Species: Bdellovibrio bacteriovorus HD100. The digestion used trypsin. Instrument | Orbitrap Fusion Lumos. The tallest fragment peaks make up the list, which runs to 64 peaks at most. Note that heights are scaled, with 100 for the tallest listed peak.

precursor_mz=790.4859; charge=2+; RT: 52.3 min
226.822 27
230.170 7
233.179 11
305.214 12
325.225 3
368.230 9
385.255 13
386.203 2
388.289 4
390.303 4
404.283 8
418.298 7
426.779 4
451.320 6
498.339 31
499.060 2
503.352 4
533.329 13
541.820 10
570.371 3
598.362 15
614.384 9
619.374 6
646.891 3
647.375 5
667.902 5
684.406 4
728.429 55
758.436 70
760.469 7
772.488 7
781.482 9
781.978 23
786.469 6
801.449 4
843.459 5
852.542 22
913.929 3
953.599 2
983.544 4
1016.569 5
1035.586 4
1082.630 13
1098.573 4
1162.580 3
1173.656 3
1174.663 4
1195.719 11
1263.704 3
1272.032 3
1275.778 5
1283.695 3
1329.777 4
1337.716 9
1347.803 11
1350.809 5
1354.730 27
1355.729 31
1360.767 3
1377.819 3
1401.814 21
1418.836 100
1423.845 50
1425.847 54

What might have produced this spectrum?
[+304.2071]-K[+304.2071]DTELPIR
Estimated confidence: near certain

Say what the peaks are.
728.429: y6; 498.339: y4; 781.978: prec-NH3²⁺; 852.542: b2; 598.362: b5²⁺; 1082.630: b4; 385.255: y3; 305.214: cleaved tag; 1195.719: b5; 541.820: b4²⁺; 368.230: y3-NH3; 781.482: prec-H2O²⁺; 843.459: y7; 646.891: b6²⁺; 953.599: b3

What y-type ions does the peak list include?
y3, y4, y6 and y7.

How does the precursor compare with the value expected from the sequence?
Theoretical m/z = 790.4868, thus error = -1.1 ppm.